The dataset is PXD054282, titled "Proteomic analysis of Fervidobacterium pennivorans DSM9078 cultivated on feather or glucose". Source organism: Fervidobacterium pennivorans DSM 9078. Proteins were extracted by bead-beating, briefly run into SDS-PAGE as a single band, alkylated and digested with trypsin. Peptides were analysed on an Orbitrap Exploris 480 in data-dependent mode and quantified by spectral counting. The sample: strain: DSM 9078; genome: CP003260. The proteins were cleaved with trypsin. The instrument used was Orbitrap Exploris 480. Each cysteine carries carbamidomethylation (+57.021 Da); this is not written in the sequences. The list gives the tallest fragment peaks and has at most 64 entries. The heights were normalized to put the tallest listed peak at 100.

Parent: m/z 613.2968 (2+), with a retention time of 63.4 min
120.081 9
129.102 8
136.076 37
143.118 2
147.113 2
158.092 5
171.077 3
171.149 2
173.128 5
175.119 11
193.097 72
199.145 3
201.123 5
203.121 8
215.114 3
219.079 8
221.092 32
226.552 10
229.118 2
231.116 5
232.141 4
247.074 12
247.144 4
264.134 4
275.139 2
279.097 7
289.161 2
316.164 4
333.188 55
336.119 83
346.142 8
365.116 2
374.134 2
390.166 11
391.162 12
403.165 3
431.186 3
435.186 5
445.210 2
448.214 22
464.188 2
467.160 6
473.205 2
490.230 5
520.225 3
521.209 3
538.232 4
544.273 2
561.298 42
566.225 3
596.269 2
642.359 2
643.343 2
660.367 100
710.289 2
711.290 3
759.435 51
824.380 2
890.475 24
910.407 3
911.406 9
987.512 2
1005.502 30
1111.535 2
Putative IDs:
#1 GYDMVVLDTGR [very high, 99%]
Mods: none
Chemical formula: C52H84N14O18S
Calculated mass: 1224.5809 Da
Share of listed intensity explained: 84%
Bond coverage: 9 of 10
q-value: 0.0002
Species: Fervidobacterium pennivorans
Observed mass: 1224.579 Da
Residues the ladder does not order: G1-Y2
Fragment annotation: 136.076 imm(Y), 158.092 y1-NH3, 171.149 int. VV-CO, 175.119 y1, 193.097 a2, 199.145 int. VV, 201.123 int. LD-CO, 203.121 int. MV-CO, 215.114 y2-NH3, 219.079 int. DM-CO, 221.092 b2, 229.118 int. LD, 231.116 int. MV, 232.141 y2, 247.074 int. DM, 279.097 int. YD, 316.164 y3-NH3, 333.188 y3, 336.119 b3, 346.142 int. DMV, 431.186 y4-NH3, 445.210 int. DMVV, 448.214 y4, 467.160 b4, 538.232 a5, 544.273 y5-NH3, 561.298 y5, 566.225 b5, 642.359 y6-H2O, 643.343 y6-NH3, 660.367 y6, 759.435 y7, 890.475 y8, 1005.502 y9